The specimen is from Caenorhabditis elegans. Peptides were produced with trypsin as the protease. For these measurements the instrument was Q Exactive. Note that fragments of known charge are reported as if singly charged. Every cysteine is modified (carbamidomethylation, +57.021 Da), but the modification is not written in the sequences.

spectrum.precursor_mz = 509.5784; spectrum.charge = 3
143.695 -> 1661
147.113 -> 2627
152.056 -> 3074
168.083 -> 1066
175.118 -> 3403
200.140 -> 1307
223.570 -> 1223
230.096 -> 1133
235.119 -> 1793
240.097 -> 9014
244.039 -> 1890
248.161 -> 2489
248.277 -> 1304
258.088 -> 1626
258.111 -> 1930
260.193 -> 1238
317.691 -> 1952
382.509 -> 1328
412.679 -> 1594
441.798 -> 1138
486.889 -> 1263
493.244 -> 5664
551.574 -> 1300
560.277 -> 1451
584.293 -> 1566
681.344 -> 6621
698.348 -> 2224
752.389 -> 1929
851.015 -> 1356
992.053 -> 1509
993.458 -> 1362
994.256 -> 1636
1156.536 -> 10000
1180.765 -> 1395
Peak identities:
| m/z | ion |
|---|---|
| 147.113 | y1 |
| 584.293 | y4 |
| 681.344 | y5 |
| 752.389 | y6 |
| 1156.536 | y9 |
| 258.111 | b2 |
| 240.097 | b2-H2O |
| 230.096 | internal PC-CO |
| 235.119 | internal PH |
| 258.088 | internal PC |
Call: EQLPCFAPHNWK
Reliability: 0.99
Calculated mass: 1525.7136 Da
Precursor mass error: -0.2 ppm
Share of listed intensity explained: 47%
Backbone bonds with an ion: 6 of 11
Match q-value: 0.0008
Taxon: Caenorhabditis elegans
Observed mass: 1525.713 Da